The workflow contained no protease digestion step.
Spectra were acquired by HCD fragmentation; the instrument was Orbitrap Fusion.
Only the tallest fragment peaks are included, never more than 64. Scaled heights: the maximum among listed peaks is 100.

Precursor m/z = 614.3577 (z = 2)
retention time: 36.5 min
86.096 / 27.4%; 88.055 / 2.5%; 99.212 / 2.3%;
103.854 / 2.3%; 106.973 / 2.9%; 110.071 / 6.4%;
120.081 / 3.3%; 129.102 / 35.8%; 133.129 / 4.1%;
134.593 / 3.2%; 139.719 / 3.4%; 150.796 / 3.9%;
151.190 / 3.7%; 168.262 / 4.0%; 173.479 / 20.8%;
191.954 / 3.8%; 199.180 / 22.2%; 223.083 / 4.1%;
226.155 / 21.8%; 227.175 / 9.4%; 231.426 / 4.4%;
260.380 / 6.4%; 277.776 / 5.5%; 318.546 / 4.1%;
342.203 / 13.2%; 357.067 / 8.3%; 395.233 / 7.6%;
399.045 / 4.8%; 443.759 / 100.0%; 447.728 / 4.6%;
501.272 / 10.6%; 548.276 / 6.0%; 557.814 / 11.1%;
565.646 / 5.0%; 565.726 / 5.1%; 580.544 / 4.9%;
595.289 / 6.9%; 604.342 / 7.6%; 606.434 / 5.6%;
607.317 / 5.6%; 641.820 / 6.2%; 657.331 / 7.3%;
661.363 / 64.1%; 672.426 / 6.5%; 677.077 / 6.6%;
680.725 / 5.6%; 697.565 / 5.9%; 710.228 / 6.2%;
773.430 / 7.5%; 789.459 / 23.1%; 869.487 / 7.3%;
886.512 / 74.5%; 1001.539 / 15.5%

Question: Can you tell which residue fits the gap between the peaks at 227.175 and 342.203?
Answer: The gap equals 115.028 and corresponds to aspartate (D), which has a residue mass of 115.027.

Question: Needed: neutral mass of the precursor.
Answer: Using (m/z − 1.00728) × 2, the mass is 1226.701 Da.

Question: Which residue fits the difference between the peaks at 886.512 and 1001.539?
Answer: The two peaks differ by 115.027; this matches aspartate (D), residue mass 115.027.

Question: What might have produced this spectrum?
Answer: LLDPKGSRQTL
Probability correct: 99%
Other candidates: n/a

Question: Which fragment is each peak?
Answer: 604.342 -> y(5) | 661.363 -> y(6) | 789.459 -> y(7) | 395.233 -> y(7) 2+ | 886.512 -> y(8) | 443.759 -> y(8) 2+ | 1001.539 -> y(9) | 501.272 -> y(9) 2+ | 557.814 -> y(10) 2+ | 227.175 -> b(2) | 342.203 -> b(3) | 869.487 -> y(8)-NH3 | 199.180 -> a(2) | 226.155 -> internal PK | 86.096 -> imm. L/I

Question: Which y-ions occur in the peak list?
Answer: y5, y6, y7, y8, y9 and y10.